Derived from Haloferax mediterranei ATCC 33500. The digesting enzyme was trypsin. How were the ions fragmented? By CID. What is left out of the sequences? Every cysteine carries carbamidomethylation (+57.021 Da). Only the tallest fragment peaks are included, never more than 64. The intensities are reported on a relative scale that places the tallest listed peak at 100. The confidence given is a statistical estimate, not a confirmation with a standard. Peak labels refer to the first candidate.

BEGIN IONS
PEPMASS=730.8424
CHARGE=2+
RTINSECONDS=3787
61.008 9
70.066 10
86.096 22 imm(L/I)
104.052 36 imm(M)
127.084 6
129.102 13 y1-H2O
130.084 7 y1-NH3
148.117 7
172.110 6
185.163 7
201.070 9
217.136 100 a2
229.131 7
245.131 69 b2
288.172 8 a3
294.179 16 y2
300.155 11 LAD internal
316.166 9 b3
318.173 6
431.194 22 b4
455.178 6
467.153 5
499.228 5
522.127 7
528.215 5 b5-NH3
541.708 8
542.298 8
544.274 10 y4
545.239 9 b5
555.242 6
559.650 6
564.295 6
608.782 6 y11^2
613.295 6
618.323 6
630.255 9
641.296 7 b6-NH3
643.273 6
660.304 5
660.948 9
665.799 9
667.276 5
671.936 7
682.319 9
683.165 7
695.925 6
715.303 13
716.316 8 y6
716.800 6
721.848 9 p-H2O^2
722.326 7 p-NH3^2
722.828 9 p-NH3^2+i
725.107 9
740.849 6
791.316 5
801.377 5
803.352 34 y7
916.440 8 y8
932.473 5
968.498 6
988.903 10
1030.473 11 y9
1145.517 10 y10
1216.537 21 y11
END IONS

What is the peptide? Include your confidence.
MLADNLSGDYSFK
ID confidence: secure

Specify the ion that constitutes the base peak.
m/z 217.136 is due to a2, that is, the first 2 residues (ML), charge 1+, minus CO.

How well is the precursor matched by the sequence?
Error +3.4 ppm vs. calculated m/z 730.8399.

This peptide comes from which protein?
Dipeptide/oligopeptide/nickel ABC transporter periplasmic substrate-binding protein (C439_05115, M0J317), residues 592 to 604 (not unique: other genes encoding it, 1).

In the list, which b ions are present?
b2, b3, b4 and b5.